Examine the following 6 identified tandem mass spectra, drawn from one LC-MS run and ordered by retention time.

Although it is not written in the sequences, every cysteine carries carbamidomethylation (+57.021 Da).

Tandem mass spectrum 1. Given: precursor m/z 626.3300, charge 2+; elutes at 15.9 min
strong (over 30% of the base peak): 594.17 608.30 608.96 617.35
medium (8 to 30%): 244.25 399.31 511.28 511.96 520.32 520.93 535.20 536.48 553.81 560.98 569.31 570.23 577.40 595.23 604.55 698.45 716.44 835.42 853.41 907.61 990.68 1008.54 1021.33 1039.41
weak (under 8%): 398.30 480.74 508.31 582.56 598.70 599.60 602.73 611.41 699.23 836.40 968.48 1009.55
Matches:
1. IVADHYHATPK [0.99]
Fragment matches:
mz,ion
244.25,y2
398.30,y4-H2O
399.31,b4
508.31,a5
520.32,y9(2+)
536.48,b5
560.98,y10-H2O(2+)
570.23,y10(2+)
617.35,prec-H2O(2+)
698.45,y6-H2O
716.44,y6
835.42,y7-H2O
853.41,y7
907.61,b8
968.48,y8
990.68,b9-H2O
1008.54,b9
1009.55,b9 iso1
1039.41,y9

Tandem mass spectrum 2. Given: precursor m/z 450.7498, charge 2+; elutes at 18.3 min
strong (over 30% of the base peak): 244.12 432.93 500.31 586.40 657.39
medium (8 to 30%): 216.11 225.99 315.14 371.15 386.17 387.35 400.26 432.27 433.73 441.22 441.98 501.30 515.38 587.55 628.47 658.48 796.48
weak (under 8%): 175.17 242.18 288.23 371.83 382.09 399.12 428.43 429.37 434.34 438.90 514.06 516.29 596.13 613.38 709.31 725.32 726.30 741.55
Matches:
1. NEAAQVIR [0.99]
Fragment matches:
mz,ion
175.17,y1
216.11,a2
225.99,b2-H2O
244.12,b2
288.23,y2
315.14,b3
386.17,b4
387.35,y3
441.98,prec-H2O(2+)
515.38,y4
516.29,y4 iso1
586.40,y5
587.55,y5 iso1
613.38,b6
657.39,y6
658.48,y6 iso1
709.31,b7-NH3
726.30,b7

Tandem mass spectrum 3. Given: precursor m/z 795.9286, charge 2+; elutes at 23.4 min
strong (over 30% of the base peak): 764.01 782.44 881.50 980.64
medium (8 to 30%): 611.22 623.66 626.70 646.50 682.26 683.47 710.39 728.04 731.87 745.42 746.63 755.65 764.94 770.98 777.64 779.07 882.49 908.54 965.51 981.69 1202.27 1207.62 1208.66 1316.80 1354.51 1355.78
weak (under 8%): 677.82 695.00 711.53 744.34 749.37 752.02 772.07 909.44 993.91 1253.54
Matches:
1. VHM[+15.9949]NLVVVGHVDAGK [0.99]
Fragment matches:
mz,ion
611.22,b5
677.82,y13(2+)
682.26,a6
683.47,y7
710.39,b6
711.53,b6 iso1
746.63,y14(2+)
782.44,y8
881.50,y9
882.49,y9 iso1
908.54,b8
909.44,b8 iso1
965.51,b9
980.64,y10
981.69,y10 iso1
1207.62,y12
1316.80,b12
1354.51,y13

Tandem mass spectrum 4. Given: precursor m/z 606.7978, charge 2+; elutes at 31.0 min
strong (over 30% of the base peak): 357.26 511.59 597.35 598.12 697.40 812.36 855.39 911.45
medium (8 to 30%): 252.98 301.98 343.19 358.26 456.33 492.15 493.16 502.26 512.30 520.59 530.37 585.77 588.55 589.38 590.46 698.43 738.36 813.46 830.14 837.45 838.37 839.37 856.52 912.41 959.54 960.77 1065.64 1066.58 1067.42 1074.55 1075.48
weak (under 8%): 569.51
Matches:
1. [+42.0106]-MQVDWGAVHK [0.99]
Fragment matches:
mz,ion
301.98,b2
456.33,y8(2+)
511.59,y5
520.59,y9(2+)
598.12,prec-H2O(2+)
697.40,y6
698.43,y6 iso1
812.36,y7
813.46,y7 iso1
911.45,y8
1066.58,b9
1067.42,b9 iso1

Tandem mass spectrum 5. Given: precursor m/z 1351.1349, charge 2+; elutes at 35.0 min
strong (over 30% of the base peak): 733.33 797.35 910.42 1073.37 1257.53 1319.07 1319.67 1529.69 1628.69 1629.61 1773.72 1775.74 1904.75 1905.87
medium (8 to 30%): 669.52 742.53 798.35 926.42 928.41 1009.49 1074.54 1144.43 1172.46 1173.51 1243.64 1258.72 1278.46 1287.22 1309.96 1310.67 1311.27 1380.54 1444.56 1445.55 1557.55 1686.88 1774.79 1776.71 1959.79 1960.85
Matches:
1. AYHEQLSVSEISNAVFEPASM[+15.9949]M[+15.9949]TK [0.90]
Fragment matches:
mz,ion
797.35,y7
798.35,y7 iso1
910.42,b8-H2O
926.42,y8
928.41,b8
1073.37,y9
1074.54,y9 iso1
1144.43,b10
1172.46,y10
1173.51,y10 iso1
1243.64,y11
1257.53,b11
1258.72,b11 iso1
1444.56,y13
1445.55,y13 iso1
1529.69,b14
1557.55,y14
1628.69,b15
1629.61,b15 iso1
1686.88,y15
1773.72,y16
1774.79,y16 iso1
1775.74,b16
1776.71,b16 iso1
1904.75,b17
1905.87,b17 iso1
1959.79,y18
1960.85,y18 iso1

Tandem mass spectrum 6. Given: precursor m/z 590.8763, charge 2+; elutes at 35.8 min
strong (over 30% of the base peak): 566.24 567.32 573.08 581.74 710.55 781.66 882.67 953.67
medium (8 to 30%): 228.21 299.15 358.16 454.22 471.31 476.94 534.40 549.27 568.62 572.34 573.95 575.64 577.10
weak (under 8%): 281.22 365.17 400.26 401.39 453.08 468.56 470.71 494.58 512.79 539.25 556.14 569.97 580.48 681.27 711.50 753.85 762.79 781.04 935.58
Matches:
1. INATAIPVLLR [0.99]
Fragment matches:
mz,ion
228.21,b2
281.22,b3-H2O
299.15,b3
400.26,b4
401.39,y3
454.22,b5-NH3
471.31,b5
534.40,y10(2+)
580.48,y5-NH3
581.74,prec-H2O(2+)
710.55,y6
711.50,y6 iso1
781.66,y7
882.67,y8
935.58,y9-H2O
953.67,y9

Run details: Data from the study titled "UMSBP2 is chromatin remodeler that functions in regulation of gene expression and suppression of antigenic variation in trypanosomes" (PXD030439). Species: Trypanosoma brucei. The study examines whether the Trypanosoma brucei zinc-finger protein UMSBP2 acts as a chromatin remodeler. Proteins binding UMSBP2 were captured from cell lysate on an affinity column carrying UMSBP2, eluted with high salt, separated by SDS-PAGE, and gel bands were identified by LC-MS/MS. Cell lysate passed over TbUMSBP2 affinity column; high-salt eluates separated by SDS-PAGE, bands excised and trypsin-digested; peptides analysed by LC-MS/MS on LTQ Orbitrap. Sample conditions: material: cell lysate; treatment: affinity pull-down with TbUMSBP2 bait; extract: high-salt eluate, SDS-PAGE gel band, tryptic digest. Enzymatic digestion was performed using trypsin. Run on LTQ Orbitrap, fragmented with CID. Fragment masses are of low resolution, good to about 0.5 m/z.